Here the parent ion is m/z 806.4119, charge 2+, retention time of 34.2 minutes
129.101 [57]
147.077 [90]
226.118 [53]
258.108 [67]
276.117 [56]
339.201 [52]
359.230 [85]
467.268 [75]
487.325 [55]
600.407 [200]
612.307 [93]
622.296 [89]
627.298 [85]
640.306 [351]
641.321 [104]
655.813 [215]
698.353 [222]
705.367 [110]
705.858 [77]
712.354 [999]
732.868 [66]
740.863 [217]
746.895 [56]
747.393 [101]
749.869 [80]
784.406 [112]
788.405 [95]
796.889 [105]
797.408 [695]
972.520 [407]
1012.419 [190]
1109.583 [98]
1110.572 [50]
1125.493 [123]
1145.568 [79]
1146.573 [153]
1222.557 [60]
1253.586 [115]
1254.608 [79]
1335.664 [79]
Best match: TTQATHPC[Carbamidomethyl]DLKGIGL (secure)
Theoretical neutral mass: 1610.8086 Da | Error: +0.4 ppm | Intensity explained: 70% | Cleavages seen: 9 of 14
Fragment ions: 359.230: y4+, 487.325: y5+, 600.407: y6+, 612.307: a6+, 622.296: b6-H2O+, 627.298: b11++, 640.306: b6+, 655.813: b12++, 705.367: y13++, 712.354: b13++, 740.863: b14++, 746.895: y14-H2O++, 747.393: y14-H2O++ 13C, 797.408: parent-H2O++, 972.520: y9+, 1012.419: b9+, 1109.583: y10+, 1125.493: b10+, 1253.586: b11+

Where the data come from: The sample: run type: standard. Fragmentation used: HCD. The sample consists of synthetic peptides.